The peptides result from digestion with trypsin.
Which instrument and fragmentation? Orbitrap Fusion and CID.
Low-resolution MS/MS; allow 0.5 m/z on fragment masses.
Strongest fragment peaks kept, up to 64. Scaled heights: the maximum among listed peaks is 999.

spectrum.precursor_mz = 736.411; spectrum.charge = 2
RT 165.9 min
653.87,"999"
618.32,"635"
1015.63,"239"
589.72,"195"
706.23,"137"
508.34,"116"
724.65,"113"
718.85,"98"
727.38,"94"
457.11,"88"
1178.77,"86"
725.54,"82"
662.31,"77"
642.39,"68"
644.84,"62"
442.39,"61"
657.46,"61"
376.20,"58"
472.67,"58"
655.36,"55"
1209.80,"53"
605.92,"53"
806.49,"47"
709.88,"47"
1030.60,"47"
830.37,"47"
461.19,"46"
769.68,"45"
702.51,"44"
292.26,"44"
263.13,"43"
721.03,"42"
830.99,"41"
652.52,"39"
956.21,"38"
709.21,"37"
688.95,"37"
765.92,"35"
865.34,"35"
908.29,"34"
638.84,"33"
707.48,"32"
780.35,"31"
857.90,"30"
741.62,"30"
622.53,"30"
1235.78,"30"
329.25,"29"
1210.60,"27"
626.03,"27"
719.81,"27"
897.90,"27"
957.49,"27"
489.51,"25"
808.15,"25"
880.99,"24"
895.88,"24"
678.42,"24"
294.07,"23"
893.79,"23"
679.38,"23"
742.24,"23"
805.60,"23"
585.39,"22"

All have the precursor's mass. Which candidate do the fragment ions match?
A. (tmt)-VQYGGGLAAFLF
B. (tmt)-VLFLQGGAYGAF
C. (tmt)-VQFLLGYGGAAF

B
The b and y ion matches total 3 for A, 13 for B and 7 for C.

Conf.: 0.99
Assignments: 457.11 [y4], 585.39 [y6], 642.39 [y7], 1030.60 [y10], 329.25 [b1], 442.39 [b2], 702.51 [b4], 1015.63 [b8], 1178.77 [b9], 1235.78 [b10], 727.38 [parent-H2O²⁺]